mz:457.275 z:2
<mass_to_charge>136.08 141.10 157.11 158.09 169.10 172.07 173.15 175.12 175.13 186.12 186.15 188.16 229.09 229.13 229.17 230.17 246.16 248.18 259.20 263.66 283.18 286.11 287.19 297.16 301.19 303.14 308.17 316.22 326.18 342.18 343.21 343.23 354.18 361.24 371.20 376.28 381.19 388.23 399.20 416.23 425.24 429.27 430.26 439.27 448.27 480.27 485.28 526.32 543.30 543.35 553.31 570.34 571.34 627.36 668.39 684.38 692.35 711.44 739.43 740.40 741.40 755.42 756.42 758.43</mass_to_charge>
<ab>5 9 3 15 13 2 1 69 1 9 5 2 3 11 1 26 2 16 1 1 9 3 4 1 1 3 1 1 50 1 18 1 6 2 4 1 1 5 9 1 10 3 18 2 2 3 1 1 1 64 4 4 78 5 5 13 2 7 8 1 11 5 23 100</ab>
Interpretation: [+229.1629]-GGNLPAR
Probability: 0.90
Modifications: a TMT 6/10/11-plex tag on the N-terminus
Explained intensity: 61%
Bond coverage: 5 of 6
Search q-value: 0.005
From protein: Basement membrane-specific heparan sulfate proteoglycan core protein (HSPG2, P98160)
Species: Homo sapiens
Precursor neutral mass: 912.535 Da
Order not shown by the fragments: N3-L4
What each peak is: 571.34 b4, 175.12 y1, 543.35 a4, 326.18 y3-17, 230.17 tag ion, 430.26 a3, 343.21 y3, 158.09 y1-17, 169.10 PA internal, 229.13 y2-17, 141.10 PA-28 internal, 739.43 b6, 711.44 a6, 627.36 y6, 668.39 b5, 287.19 b1, 570.34 y5, 553.31 y5-17, 157.11 y1-18, 448.27 precursor-18^2, 246.16 y2, 439.27 y4-17, 172.07 GN internal, 259.20 a1, 316.22 a2

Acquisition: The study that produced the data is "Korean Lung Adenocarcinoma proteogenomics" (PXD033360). The analysed material came from Homo sapiens. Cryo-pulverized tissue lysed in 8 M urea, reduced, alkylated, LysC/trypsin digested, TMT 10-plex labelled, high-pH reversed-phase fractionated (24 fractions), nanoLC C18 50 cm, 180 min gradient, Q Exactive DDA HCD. Conditions of this sample: material: lung tissue; clinical group: never-smoker lung adenocarcinoma without EGFR or ALK alteration; extract: tryptic peptides, high-pH reversed-phase fraction, global proteome; fraction: 6. The peptides come from proteins digested with trypsin. Acquisition: HCD on Q Exactive.